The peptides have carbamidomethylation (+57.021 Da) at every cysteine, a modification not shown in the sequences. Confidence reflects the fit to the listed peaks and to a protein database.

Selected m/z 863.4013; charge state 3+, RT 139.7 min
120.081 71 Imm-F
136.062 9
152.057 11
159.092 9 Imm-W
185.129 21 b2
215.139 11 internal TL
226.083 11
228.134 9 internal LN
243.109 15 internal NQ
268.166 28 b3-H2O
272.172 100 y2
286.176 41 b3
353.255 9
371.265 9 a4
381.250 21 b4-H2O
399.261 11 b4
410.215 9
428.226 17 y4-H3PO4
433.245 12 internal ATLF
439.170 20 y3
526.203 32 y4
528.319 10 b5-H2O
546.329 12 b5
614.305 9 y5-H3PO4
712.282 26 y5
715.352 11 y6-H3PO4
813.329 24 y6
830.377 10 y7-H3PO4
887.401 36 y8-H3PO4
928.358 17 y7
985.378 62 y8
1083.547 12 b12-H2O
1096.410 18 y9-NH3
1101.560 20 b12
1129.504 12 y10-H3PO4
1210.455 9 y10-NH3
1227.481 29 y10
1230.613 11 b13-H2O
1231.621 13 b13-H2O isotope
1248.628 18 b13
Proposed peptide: LATLFGGPADTGFLNQGDTWSS(ph)PR, 98%
Modifications: phosphorylation on S22 | Elemental formula: C112H167N30O39P | Error: +2.9 ppm | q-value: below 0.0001 | Protein's organism: Homo sapiens | Measured neutral mass: 2587.182 Da

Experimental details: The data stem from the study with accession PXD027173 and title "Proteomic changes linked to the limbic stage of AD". Source organism: Homo sapiens. Sample conditions: material: brain tissue, entorhinal cortex; clinical group: Alzheimer's disease (Braak stage III-IV); extract: Fe(III)-IMAC phosphopeptide enrichment. Protease for the digest: trypsin. The fragmentation method was HCD, and the measurements were made on Q Exactive HF.